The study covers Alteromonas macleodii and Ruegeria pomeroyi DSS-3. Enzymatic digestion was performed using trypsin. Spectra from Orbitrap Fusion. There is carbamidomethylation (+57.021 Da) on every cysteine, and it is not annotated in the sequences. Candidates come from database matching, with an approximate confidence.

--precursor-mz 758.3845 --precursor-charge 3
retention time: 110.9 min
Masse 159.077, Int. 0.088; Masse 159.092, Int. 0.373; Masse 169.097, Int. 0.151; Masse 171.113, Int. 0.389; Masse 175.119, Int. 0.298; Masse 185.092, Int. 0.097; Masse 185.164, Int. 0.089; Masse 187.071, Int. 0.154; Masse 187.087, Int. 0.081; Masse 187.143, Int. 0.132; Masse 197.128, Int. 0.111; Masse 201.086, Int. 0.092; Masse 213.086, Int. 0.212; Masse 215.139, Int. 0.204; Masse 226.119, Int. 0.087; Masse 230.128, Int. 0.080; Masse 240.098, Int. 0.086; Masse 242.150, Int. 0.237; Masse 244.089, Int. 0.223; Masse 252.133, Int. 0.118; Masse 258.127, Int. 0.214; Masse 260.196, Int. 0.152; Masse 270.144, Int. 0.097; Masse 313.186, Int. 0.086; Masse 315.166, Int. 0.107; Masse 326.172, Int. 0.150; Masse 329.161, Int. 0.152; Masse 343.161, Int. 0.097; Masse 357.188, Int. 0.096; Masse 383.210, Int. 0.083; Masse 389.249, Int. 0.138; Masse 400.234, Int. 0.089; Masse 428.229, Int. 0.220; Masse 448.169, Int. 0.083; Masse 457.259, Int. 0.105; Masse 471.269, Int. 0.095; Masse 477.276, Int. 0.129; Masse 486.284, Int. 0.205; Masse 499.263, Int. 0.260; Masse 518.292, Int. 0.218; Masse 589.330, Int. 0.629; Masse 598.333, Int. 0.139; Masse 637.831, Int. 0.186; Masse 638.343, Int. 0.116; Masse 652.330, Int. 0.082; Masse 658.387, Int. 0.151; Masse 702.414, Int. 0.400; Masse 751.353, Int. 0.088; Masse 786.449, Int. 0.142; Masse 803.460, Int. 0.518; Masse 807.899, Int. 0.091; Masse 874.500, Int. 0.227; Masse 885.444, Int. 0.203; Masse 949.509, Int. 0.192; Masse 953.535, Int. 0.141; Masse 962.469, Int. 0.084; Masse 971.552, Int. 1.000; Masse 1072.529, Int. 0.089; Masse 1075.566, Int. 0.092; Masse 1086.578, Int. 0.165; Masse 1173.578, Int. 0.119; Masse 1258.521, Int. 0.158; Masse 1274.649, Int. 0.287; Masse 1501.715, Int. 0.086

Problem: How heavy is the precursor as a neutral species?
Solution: The neutral mass is 2272.132 Da, from (m/z − 1.00728) × 3.

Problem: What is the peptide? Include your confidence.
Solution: AVAWAVEQSGSTDPATLAETLR
ID confidence: very strong, 99%

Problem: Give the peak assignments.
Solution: y9+ at 971.552, y5+ at 589.330, y7+ at 803.460, y6+ at 702.414, b2+ at 171.113, imm W at 159.092, y1+ at 175.119, y12+ at 1274.649, b5+ at 499.263, b3+ at 242.150, y8+ at 874.500, b4+ at 428.229, y4+ at 518.292, internal DP at 213.086, y9++ at 486.284, internal TL at 215.139, y12++ at 637.831, y10+ at 1086.578, internal AWA at 329.161, internal PA at 169.097, y9-H2O+ at 953.535, b6+ at 598.333, y3+ at 389.249, internal TL-CO at 187.143, y9-H2O++ at 477.276, internal PAT-H2O at 252.133, internal TL-H2O at 197.128, internal PAT at 270.144, internal DP-CO at 185.092, a5+ at 471.269, internal AE at 201.086, a4+ at 400.234